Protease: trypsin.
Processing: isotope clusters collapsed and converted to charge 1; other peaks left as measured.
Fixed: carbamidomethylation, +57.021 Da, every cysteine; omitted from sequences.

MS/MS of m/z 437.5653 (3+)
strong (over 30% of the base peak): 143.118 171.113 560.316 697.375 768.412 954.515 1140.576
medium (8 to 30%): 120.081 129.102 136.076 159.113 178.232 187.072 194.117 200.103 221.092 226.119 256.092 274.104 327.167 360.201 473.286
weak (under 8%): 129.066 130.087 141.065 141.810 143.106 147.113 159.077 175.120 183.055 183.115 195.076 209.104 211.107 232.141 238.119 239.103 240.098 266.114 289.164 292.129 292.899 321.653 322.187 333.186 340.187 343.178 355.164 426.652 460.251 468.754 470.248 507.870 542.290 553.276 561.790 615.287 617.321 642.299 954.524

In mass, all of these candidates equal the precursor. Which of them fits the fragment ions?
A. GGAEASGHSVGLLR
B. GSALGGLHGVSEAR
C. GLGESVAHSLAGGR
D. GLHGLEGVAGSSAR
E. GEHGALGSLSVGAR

Best fit: C
b and y ions with a match: 1 for A, 2 for B, 12 for C, 4 for D and 3 for E.

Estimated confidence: 99%
Matched peaks: 175.120 y1; 232.141 y2; 289.164 y3; 360.201 y4; 473.286 y5; 560.316 y6; 697.375 y7; 768.412 y8; 954.515 y10; 542.290 y11++; 1140.576 y12; 171.113 b2; 343.178 y4-NH3; 340.187 y7-H2O++; 468.754 y10-H2O++; 561.790 y12-H2O++; 143.118 a2; 129.066 AG internal; 159.077 GE-CO internal; 187.072 GE internal; 209.104 AH internal; 256.092 GES-H2O internal; 274.104 GES internal